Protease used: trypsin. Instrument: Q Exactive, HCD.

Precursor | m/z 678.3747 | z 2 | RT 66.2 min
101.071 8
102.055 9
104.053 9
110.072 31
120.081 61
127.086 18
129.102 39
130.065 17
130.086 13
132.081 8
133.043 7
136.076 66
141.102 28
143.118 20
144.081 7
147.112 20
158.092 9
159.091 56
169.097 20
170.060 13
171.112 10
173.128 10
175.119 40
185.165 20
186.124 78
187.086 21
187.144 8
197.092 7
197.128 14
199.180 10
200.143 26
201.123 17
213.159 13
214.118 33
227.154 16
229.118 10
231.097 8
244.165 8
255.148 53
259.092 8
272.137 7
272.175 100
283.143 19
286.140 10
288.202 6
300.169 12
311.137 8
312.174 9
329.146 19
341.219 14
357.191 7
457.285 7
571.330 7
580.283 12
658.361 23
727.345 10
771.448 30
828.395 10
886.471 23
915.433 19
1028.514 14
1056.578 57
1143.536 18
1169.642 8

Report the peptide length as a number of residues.
12 amino acid residues.

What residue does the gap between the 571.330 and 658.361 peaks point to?
The residue matching the gap of 87.031 is serine (S), residue mass 87.032.

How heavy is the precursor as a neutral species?
A neutral mass of 1354.735 Da follows from (m/z − 1.00728) × 2.

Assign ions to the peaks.
272.175 [y(2)]; 1056.578 [y(10)]; 159.091 [imm. W]; 255.148 [y(2)-17]; 175.119 [y(1)]; 771.448 [y(7)]; 886.471 [y(8)]; 658.361 [y(6)]; 300.169 [b(2)]; 286.140 [GLD internal]; 158.092 [y(1)-17]; 571.330 [y(5)]; 357.191 [b(3)]; 457.285 [y(4)]

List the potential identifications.
#1 WIGLDLSNGKPR [0.99]
Likely co-fragmented peptide: NVDLSTFYQNR, 2+, precursor 678.83. Ions: 214.118 [b(2)]; 329.146 [b(3)]; 580.283 [y(4)]; 828.395 [y(6)]; 915.433 [y(7)]; 1028.514 [y(8)]; 1143.536 [y(9)]